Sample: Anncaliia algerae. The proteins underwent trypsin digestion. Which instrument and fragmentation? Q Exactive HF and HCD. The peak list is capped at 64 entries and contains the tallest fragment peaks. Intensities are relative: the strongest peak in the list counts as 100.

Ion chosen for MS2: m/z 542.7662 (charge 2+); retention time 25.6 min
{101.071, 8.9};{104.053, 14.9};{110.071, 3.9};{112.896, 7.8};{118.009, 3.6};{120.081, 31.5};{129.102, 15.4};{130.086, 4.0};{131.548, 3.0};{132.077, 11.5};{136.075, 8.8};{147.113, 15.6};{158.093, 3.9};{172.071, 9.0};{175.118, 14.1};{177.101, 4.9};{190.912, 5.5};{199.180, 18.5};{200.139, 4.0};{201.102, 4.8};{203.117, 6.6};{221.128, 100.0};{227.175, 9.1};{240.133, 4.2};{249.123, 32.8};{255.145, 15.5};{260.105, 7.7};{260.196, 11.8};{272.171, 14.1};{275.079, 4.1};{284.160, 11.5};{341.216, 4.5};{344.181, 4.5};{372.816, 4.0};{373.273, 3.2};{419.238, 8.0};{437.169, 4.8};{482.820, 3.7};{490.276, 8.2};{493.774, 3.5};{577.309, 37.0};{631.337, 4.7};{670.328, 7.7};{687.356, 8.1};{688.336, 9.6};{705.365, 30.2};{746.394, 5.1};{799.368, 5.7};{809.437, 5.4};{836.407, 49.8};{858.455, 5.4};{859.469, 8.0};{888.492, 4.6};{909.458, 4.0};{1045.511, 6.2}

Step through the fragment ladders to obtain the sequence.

The precursor m/z of 542.7662 at charge 2+ translates to a neutral mass of 1083.518 Da.

y ions read from the C-terminal end; the starting point is water plus a proton (19.018):
y1 175.118: +156.100 = R
y2 272.171: +97.053 = P
y3 419.238: +147.067 = F
y4 490.276: +71.038 = A
y5 577.309: +87.033 = S
y6 705.365: +128.056 = Q
y7 836.407: +131.042 = M
Remaining mass between the last y ion and MH+: 248.12 = perhaps F + T (order unknown)

Result: [248.12 Da]MQSAFPR, incomplete where a mass is shown.

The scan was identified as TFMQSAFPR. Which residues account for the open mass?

248.12: TF, 248.116 by calculation
Whole peptide: calculated 1083.517 Da, measured 1083.518.

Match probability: 0.99
Annotation: 101.07 Q immonium | 104.05 M immonium | 120.08 F immonium | 158.09 y_1-NH3 | 175.12 y_1 | 221.13 a_2 | 249.12 b_2 | 255.15 y_2-NH3 | 260.11 int(MQ) | 272.17 y_2 | 344.18 y_6-H2O++ | 419.24 y_3 | 490.28 y_4 | 577.31 y_5 | 687.36 y_6-H2O | 688.34 y_6-NH3 | 705.37 y_6 | 836.41 y_7